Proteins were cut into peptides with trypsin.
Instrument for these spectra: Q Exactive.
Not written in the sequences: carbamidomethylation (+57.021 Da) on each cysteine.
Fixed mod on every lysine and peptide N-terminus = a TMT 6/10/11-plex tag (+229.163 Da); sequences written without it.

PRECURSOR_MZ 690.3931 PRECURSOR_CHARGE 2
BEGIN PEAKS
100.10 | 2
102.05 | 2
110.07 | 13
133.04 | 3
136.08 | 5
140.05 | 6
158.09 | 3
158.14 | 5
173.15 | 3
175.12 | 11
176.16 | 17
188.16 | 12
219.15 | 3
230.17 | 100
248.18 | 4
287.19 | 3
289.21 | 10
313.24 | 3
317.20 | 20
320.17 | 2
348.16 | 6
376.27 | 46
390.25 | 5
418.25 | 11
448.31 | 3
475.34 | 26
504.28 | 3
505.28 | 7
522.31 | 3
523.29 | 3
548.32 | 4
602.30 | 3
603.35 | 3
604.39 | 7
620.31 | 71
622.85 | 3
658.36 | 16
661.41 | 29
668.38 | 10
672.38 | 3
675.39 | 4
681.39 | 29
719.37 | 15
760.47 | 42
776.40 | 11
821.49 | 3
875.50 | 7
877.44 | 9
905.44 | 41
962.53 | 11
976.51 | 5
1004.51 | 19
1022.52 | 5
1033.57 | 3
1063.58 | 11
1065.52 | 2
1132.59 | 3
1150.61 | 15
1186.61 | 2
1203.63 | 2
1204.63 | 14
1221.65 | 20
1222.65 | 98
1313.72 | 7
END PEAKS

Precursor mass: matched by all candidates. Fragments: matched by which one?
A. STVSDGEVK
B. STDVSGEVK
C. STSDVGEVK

C. b and y ions that find a matching peak: 12 for A, 12 for B and 16 for C.

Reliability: very strong
What each peak is:
- 102.05: imm E
- 230.17: cleaved tag
- 289.21: a1
- 317.20: b1
- 376.27: y1
- 390.25: a2
- 418.25: b2
- 475.34: y2
- 505.28: b3
- 523.29: y8-18^2
- 602.30: b4-18
- 604.39: y3
- 620.31: b4
- 661.41: y4
- 681.39: p-18^2
- 719.37: b5
- 760.47: y5
- 776.40: b6
- 875.50: y6
- 877.44: a7
- 905.44: b7
- 962.53: y7
- 976.51: a8
- 1004.51: b8
- 1063.58: y8